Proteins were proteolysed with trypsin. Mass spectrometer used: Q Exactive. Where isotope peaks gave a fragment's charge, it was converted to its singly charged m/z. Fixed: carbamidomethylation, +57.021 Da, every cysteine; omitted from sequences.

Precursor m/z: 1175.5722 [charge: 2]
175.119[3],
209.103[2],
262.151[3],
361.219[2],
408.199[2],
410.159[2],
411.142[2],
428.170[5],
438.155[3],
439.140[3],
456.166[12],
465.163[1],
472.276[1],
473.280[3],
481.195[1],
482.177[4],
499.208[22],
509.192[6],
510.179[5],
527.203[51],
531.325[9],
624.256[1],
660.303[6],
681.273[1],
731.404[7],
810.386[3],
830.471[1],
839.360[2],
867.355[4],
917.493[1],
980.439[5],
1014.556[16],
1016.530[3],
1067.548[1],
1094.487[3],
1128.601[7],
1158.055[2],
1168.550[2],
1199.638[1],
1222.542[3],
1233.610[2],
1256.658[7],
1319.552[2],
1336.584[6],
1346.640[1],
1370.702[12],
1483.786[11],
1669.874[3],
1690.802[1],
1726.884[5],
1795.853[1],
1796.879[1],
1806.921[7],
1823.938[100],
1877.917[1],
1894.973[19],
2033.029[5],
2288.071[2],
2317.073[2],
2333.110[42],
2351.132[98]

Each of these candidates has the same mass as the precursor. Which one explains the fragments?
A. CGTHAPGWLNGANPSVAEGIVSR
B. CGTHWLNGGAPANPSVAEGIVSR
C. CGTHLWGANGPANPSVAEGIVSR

A, which is CGTHAPGWLNGANPSVAEGIVSR. Matched fragment ions of the b and y series: 26 for A, 17 for B and 17 for C.

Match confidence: high, 99%
Fragment ions:
* 175.119 = y1
* 209.103 = internal HA
* 262.151 = y2
* 361.219 = y3
* 428.170 = a4
* 438.155 = b4-H2O
* 456.166 = b4
* 499.208 = a5
* 509.192 = b5-H2O
* 527.203 = b5
* 531.325 = y5
* 624.256 = b6
* 681.273 = b7
* 731.404 = y7
* 830.471 = y8
* 839.360 = a8
* 867.355 = b8
* 980.439 = b9
* 1014.556 = y10
* 1016.530 = y20 2+
* 1094.487 = b10
* 1128.601 = y11
* 1199.638 = y12
* 1222.542 = b12
* 1256.658 = y13
* 1319.552 = b13-NH3
* 1336.584 = b13
* 1370.702 = y14
* 1483.786 = y15
* 1669.874 = y16
* 1726.884 = y17
* 1806.921 = y18-NH3
* 1823.938 = y18
* 1894.973 = y19